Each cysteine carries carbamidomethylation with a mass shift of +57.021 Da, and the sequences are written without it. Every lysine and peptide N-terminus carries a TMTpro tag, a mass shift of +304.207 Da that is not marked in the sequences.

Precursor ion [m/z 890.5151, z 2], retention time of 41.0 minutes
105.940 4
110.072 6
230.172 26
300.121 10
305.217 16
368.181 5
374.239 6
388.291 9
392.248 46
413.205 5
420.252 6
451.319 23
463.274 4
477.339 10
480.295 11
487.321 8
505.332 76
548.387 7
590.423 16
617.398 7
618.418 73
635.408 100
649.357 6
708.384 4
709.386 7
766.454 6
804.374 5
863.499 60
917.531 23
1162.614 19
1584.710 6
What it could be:
- SLLPSDPMPSK: near certain
Modified residues: only the fixed ones
Elemental formula: C67[13C]14H136N14[15N]4O23S
Precursor error: +3.3 ppm
Matched intensity: 82%
Cleavages seen: 7 of 10
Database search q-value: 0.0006
Protein match: Rab-like protein 6 (Rabl6, Q5U3K5)
Location: 467-477
Observed mass: 1779.016 Da
Order taken from the database: P4-D6, P9-S10
Fragment matches:
105.940 4 ?
110.072 6 ?
230.172 26 ?
300.121 10 int. PSD
305.217 16 cleaved tag
368.181 5 ?
374.239 6 ?
388.291 9 ?
392.248 46 b1+
413.205 5 int. LPSD
420.252 6 ?
451.319 23 y1+
463.274 4 ?
477.339 10 a2+
480.295 11 ?
487.321 8 b2-H2O+
505.332 76 b2+
548.387 7 ?
590.423 16 a3+
617.398 7 y3-H2O+
618.418 73 b3+
635.408 100 y3+
649.357 6 ?
708.384 4 ?
709.386 7 ?
766.454 6 y4+
804.374 5 ?
863.499 60 y5+
917.531 23 b6+
1162.614 19 y8+
1584.710 6 ?

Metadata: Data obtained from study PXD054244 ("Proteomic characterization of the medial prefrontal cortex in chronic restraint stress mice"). Taxon: Mus musculus. Conditions of this sample: material: medial prefrontal cortex. The protease here was trypsin. Recorded on Orbitrap Fusion Lumos.